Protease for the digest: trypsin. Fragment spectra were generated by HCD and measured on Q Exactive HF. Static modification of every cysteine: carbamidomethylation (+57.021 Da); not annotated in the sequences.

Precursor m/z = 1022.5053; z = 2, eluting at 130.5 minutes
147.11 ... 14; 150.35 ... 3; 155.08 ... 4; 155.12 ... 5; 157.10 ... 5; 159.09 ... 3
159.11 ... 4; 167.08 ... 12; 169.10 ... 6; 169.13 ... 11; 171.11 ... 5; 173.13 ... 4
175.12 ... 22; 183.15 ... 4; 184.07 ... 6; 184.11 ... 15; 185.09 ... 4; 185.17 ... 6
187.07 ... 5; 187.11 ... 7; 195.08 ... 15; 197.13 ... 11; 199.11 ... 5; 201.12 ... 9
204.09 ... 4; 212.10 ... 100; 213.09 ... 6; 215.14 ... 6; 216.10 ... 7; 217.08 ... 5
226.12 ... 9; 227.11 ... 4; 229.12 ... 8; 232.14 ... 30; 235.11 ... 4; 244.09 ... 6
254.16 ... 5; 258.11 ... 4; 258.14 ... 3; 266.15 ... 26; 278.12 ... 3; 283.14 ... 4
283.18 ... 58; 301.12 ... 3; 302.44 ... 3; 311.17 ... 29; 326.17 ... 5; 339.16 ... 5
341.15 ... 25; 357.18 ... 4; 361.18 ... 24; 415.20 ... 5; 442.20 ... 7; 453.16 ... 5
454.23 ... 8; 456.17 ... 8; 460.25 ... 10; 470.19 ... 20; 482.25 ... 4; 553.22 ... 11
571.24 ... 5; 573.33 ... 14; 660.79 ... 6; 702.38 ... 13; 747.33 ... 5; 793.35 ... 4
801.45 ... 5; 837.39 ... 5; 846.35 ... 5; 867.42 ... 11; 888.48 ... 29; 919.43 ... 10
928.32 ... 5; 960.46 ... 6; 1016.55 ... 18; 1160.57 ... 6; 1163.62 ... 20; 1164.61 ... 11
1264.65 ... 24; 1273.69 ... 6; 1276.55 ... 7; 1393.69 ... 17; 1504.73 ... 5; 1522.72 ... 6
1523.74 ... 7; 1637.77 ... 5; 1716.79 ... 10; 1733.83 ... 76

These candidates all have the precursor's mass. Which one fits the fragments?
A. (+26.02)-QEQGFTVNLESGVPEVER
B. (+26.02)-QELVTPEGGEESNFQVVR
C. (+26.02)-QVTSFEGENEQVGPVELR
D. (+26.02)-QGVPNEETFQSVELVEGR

Option: D; peptide: (+26.02)-QGVPNEETFQSVELVEGR.

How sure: 90%
Ion assignments:
212.10,b2
1733.83,y15
283.18,a3
232.14,y2
888.48,y8
311.17,b3
341.15,PNE internal
1264.65,y11
361.18,y3
175.12,y1
1163.62,y10
470.19,PNEE internal
1016.55,y9
1393.69,y12
184.11,a2
195.08,b2-NH3
573.33,y5
702.38,y6
867.42,y15(2+)
197.13,VP internal
169.13,VP-CO internal
460.25,y4
1716.79,y15-NH3
201.12,VE-CO internal
229.12,VE internal
216.10,QS internal
187.11,SV internal
1522.72,y13
244.09,NE internal
169.10,SV-H2O internal
1504.73,y13-H2O
571.24,PNEET internal
187.07,EG internal
157.10,GV internal
801.45,y7
159.11,SV-CO internal
155.08,b1